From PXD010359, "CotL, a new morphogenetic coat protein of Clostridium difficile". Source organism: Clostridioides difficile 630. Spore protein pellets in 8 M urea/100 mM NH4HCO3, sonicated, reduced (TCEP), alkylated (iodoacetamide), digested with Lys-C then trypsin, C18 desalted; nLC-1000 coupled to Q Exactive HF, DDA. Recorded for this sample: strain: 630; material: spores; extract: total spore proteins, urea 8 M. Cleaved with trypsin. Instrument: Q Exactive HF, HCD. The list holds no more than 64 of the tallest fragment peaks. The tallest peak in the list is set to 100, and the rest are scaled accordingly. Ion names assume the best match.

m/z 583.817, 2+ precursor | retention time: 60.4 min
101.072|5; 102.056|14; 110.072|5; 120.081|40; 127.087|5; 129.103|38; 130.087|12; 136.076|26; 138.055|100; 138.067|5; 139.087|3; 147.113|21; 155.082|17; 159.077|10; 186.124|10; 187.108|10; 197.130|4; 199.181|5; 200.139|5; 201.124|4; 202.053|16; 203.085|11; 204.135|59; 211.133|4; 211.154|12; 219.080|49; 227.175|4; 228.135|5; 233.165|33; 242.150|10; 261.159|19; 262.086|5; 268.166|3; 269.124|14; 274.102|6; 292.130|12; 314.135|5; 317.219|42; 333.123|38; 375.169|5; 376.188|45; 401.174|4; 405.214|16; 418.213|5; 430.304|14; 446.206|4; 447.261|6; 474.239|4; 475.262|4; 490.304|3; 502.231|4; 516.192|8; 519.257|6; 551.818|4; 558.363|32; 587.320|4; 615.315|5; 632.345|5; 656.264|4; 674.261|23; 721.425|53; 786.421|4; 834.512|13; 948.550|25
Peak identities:
147.113,y1 +K
204.135,y2 +G
317.219,y3 +I
430.304,y4 +I
558.363,y6 +GA
721.425,y7 +Y
834.512,y8 +L
948.550,y9 +N
219.080,b2 +AM(ox)
333.123,b3 +N
446.206,b4 +L
129.103,y1-H2O
130.087,y1-NH3
186.124,y2-H2O
187.108,y2-NH3
155.082,b2-CH4SO
269.124,b3-CH4SO
786.421,b8-CH4SO
418.213,a4
551.818,precursor-CH4SO^2+
199.181,II-CO internal
200.139,NL-CO internal
227.175,II internal
228.135,NL internal
242.150,GAI internal
262.086,M(ox)N internal
292.130,YGA internal
375.169,M(ox)NL internal
405.214,LYGA internal
136.076,immonium Y
ID: AM(ox)NLYGAIIGK (very strong, 99%)
Formula: C52H87N13O15S; Share of listed intensity explained: 57%; Cleavages seen: 8 of 10; Protein's organism: Clostridioides difficile; Observed mass: 1165.619 Da